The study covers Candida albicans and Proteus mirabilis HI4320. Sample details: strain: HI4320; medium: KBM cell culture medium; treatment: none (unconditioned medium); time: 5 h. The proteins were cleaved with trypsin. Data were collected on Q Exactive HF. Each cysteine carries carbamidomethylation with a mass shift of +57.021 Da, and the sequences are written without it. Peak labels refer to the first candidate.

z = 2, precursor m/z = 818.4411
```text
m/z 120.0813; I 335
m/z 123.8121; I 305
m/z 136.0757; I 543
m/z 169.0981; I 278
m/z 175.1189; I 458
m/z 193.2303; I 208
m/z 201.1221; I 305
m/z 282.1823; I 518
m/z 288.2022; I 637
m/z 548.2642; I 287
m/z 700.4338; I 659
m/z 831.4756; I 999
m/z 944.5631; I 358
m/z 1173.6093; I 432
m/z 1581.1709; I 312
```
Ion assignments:
m/z 175.1189: y1
m/z 288.2022: y2
m/z 700.4338: y6
m/z 831.4756: y7
m/z 944.5631: y8
m/z 201.1221: b2
m/z 282.1823: b3-H2O
m/z 136.0757: immonium Y
What it could be:
* LSVYDNIMGILEIR (99%)
PTMs: none
Calculated monoisotopic mass: 1634.8702 Da
Precursor error: -1.5 ppm
Explained intensity: 67%
Cleavages seen: 6 of 13
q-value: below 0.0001
Protein match: Lipopolysaccharide export system ATP-binding protein LptB (PMI3649, B4EXJ9)
Position in protein: 93-106
Organism: Proteus mirabilis
Residues whose order the peaks leave open: L1-S2, V3-N6, G9-E12